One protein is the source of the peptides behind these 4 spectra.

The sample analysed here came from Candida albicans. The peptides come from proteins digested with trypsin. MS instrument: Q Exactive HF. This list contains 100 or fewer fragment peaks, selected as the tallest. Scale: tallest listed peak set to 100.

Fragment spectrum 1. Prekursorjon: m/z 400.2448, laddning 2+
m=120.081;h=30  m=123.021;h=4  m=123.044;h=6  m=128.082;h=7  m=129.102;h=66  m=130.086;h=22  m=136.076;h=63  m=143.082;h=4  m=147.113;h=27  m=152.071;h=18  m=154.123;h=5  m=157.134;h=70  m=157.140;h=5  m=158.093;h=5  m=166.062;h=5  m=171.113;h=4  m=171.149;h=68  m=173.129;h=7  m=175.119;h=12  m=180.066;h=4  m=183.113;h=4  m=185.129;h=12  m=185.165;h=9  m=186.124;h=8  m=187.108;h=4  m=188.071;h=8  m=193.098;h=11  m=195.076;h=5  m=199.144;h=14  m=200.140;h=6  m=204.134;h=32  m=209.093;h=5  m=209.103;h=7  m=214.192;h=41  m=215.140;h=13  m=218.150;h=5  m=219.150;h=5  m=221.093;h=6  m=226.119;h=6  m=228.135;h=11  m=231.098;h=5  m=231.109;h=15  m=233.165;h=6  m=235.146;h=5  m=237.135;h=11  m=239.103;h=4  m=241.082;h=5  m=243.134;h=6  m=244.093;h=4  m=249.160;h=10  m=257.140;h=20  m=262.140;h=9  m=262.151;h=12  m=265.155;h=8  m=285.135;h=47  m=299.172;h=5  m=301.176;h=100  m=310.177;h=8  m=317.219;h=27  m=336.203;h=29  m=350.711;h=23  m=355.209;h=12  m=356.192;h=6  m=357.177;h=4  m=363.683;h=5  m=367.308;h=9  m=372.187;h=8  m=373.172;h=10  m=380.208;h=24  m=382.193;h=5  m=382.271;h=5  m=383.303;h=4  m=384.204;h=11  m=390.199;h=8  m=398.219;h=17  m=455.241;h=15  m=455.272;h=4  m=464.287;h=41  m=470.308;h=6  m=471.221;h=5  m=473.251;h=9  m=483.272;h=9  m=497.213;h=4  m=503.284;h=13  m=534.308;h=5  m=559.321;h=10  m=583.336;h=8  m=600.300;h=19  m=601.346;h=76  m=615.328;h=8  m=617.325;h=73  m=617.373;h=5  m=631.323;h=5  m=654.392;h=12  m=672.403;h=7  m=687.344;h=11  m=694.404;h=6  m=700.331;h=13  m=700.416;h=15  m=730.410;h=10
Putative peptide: VVHFIGK (99%)
Annotation:
ion	m/z
imm. F	120.08
y1-18	129.10
y1-17	130.09
y1	147.11
a2	171.15
y2-18	186.12
y2-17	187.11
b2	199.14
y2	204.13
y5^2	301.18
y3	317.22
b3	336.20
y6^2	350.71
int. VHF	384.20
int. HFI	398.22
int. HFIG	455.24
y4	464.29
b4	483.27
y5	601.35
y6	700.42

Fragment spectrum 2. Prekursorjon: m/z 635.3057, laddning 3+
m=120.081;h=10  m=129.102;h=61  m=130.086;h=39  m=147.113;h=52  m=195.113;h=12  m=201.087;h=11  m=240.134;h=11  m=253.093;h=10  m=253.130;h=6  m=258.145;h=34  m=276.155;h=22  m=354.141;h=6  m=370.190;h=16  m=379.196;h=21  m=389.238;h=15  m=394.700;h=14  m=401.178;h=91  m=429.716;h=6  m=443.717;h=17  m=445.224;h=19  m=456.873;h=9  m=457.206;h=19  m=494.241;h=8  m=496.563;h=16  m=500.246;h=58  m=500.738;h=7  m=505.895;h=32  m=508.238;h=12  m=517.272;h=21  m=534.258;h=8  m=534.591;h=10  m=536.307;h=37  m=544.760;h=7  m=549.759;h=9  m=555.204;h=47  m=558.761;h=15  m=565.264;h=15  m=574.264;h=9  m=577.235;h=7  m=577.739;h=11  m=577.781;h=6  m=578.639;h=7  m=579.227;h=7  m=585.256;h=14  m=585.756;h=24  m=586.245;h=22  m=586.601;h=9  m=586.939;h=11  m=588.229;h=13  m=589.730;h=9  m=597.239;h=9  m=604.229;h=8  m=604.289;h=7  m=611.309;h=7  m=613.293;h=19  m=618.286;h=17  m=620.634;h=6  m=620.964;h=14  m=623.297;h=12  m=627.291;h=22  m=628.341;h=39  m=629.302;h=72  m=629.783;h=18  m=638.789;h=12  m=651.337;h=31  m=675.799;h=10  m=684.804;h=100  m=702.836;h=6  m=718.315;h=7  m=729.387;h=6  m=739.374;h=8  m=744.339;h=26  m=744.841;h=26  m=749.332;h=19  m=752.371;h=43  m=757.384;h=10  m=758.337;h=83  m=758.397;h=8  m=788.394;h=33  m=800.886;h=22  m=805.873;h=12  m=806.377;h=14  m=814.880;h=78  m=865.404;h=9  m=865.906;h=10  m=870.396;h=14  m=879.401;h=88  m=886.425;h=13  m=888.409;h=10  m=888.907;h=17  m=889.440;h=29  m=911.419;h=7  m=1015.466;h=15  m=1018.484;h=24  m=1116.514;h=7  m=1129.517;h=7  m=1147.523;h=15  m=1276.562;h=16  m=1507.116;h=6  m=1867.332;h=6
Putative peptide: REDVKEEETHDFLEK (99%)
Annotation:
ion	m/z
imm. F	120.08
y1-18	129.10
y1-17	130.09
y1	147.11
int. HD	253.09
y2-18	258.15
y2	276.16
int. THD	354.14
b6-18^2	370.19
b6^2	379.20
y3	389.24
y6^2	394.70
b3	401.18
b7^2	443.72
y7^2	445.22
b4	500.25
y8-18^2	500.74
b8^2	508.24
y4	536.31
b9-18^2	549.76
b9^2	558.76
y9-18^2	565.26
y9^2	574.26
b5-17	611.31
b10-18^2	618.29
b10^2	627.29
b5	628.34
parent-18^3	629.30
y10-18^2	629.78
y10^2	638.79
y5	651.34
b11-18^2	675.80
b11^2	684.80
y11^2	702.84
a6	729.39
b6-18	739.37
b12-18^2	749.33
y12^2	752.37
b6	757.38
b12^2	758.34
y6	788.39
b13-18^2	805.87
b13-18^2 13C	806.38
b13^2	814.88
y14-18^2	865.40
y14-18^2 13C	865.91
b14-18^2	870.40
b14^2	879.40
b7	886.43
y7	889.44
b8	1015.47
y8	1018.48
b9	1116.51
y9-18	1129.52
y9	1147.52
y10	1276.56

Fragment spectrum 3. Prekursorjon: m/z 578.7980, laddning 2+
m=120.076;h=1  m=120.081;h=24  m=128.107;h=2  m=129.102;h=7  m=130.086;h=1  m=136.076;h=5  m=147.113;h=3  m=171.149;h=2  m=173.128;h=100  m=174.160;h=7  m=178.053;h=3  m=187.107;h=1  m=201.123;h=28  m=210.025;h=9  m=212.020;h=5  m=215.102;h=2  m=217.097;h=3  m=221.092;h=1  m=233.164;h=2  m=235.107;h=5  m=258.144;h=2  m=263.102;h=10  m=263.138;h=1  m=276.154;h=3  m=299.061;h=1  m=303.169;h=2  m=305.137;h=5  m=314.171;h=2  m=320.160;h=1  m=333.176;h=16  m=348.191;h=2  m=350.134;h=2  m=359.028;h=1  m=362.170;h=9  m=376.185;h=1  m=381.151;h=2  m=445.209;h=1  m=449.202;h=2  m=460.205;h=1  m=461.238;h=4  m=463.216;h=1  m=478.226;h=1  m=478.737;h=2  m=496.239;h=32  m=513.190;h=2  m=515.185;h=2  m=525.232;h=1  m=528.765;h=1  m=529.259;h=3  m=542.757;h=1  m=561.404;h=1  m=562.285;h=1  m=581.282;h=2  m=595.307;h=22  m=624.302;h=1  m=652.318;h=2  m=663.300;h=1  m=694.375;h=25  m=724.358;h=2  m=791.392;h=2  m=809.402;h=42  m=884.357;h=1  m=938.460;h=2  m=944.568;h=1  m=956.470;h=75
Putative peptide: SLFDVVYGEK (99%)
Annotation:
ion	m/z
imm. F	120.08
y1-18	129.10
y1-17	130.09
imm. Y	136.08
y1	147.11
a2	173.13
int. DV-28	187.11
b2	201.12
int. DV	215.10
int. YG	221.09
int. FD-28	235.11
y2-18	258.14
int. FD	263.10
int. VY	263.14
y2	276.15
int. DVV	314.17
int. VYG	320.16
y3	333.18
b3	348.19
int. YGE	350.13
int. FDV	362.17
int. LFD	376.19
b4-18	445.21
int. VYGE	449.20
int. FDVV	461.24
b4	463.22
y4-18	478.23
y8^2	478.74
y4	496.24
b5	562.29
y5	595.31
y6	694.38
y7-18	791.39
y7	809.40
y8-18	938.46
y8	956.47

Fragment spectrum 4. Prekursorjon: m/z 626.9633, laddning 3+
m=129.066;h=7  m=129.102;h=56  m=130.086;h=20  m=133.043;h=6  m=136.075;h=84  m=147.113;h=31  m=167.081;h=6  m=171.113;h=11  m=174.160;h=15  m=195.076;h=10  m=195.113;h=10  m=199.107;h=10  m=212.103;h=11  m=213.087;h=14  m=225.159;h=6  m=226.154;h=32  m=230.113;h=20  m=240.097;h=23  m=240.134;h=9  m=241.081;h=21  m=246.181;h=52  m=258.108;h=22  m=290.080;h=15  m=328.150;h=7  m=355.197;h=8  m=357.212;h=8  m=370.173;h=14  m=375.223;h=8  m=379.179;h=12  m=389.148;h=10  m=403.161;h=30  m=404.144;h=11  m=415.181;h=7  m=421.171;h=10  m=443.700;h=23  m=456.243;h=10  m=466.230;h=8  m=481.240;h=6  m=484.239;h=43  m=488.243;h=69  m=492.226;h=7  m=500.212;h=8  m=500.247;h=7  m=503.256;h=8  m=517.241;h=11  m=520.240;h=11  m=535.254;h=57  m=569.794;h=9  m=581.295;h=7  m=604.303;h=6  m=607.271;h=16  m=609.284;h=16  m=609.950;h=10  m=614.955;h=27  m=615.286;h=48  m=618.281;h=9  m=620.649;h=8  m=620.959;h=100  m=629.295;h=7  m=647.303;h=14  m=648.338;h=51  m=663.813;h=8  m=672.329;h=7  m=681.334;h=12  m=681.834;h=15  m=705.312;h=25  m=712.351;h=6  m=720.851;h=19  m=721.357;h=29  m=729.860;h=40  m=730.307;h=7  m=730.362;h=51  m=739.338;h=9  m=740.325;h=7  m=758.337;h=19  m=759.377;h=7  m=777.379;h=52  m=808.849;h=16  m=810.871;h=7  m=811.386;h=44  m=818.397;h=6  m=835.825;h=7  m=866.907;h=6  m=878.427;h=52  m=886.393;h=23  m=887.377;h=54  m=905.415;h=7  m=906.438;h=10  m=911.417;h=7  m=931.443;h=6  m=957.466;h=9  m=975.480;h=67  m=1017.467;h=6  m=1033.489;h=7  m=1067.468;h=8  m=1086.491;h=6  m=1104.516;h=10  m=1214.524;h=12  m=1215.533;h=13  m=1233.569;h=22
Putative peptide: QEYPKEEPTEIC[Carbamidomethyl]EVK (99%)
Annotation:
ion	m/z
y1-18	129.10
y1-17	130.09
imm. C(cam)	133.04
imm. Y	136.08
y1	147.11
int. PT-28	171.11
int. PT	199.11
int. PK	226.15
a2	230.11
b2-18	240.10
b2-17	241.08
y2	246.18
b2	258.11
int. C[Carbamidomethyl]E	290.08
int. EPT	328.15
int. PKE	355.20
y3-18	357.21
y3	375.22
b6-18^2	379.18
int. C[Carbamidomethyl]EV	389.15
b3-18	403.16
b3-17	404.14
b3	421.17
b7-18^2	443.70
int. PKEE	484.24
y8^2	488.24
b8-18^2	492.23
b4-18	500.21
y4-18	517.24
y4	535.25
int. PKEEP	581.30
b10-18^2	607.27
parent-18^3	620.96
b5-17	629.30
y5	648.34
b11-18^2	663.81
y11-18^2	672.33
y11^2	681.33
y11^2 13C	681.83
y12-18^2	720.85
y12-18^2 13C	721.36
y12^2	729.86
int. PTEIC[Carbamidomethyl]E	730.31
y12^2 13C	730.36
b6-17	758.34
y6-18	759.38
y6	777.38
b13-17^2	808.85
y13^2	811.39
y7	878.43
b7-18	886.39
b7-17	887.38
y8-18	957.47
y8	975.48
y9	1104.52
b10-17	1214.52
b10-17 13C	1215.53
y10	1233.57

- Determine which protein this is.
  Glycogenin glucosyltransferase (CAALFM_C101360CA, A0A1D8PCG4).

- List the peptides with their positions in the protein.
  VVHFIGK (311-317), SLFDVVYGEK (346-355), QEYPKEEPTEICEVK (372-386), REDVKEEETHDFLEK (434-448).

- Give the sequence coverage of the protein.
  covered=47; length=660 residues; coverage=7%